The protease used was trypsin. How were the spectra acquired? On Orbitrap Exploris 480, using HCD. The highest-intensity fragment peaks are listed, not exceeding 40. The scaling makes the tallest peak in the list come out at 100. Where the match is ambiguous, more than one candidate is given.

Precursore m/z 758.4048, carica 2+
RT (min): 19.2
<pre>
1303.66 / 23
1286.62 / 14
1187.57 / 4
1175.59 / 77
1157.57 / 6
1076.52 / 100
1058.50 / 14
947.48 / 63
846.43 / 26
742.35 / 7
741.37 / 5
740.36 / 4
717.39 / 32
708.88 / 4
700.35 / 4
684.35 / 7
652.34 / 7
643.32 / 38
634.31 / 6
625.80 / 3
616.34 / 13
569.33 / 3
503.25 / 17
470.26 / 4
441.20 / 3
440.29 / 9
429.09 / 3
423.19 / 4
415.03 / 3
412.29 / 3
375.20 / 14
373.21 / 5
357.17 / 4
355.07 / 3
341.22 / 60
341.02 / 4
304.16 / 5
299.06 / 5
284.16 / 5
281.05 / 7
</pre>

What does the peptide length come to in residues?
Its length is 13 residues.

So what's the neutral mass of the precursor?
Mass (neutral) 1514.795 Da, computed as (m/z − 1.00728) × 2.

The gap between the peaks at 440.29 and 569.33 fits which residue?
Observed difference: 129.04. Matching residue: glutamate (E). Residue mass: 129.04.

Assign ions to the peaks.
304.16 y2 +ER | 375.20 y3 +A | 503.25 y4 +Q | 616.34 y5 +L | 717.39 y6 +T | 846.43 y7 +E | 947.48 y8 +T | 1076.52 y9 +E | 1175.59 y10 +V | 1303.66 y11 +Q | 652.34 y11^2 | 708.88 y12^2 +L | 341.22 b3 +VLQ | 440.29 b4 +V | 569.33 b5 +E | 700.35 y6-17 | 1058.50 y9-18 | 1157.57 y10-18 | 1286.62 y11-17 | 643.32 y11-18^2 | 412.29 a4 | 470.26 int. LQVE

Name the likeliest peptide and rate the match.
#1 VLQVETETLQAER (confidence 99%)

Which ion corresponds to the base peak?
That's y9 at m/z 1076.52, in other words the last 9 residues (ETETLQAER), charge 1+.

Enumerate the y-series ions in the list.
y2, y3, y4, y5, y6, y7, y8, y9, y10, y11 and y12.

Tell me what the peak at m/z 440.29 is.
The identity of the m/z 440.29 peak is b4: the first 4 residues (VLQV), charge 1+.

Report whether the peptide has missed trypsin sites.
None present.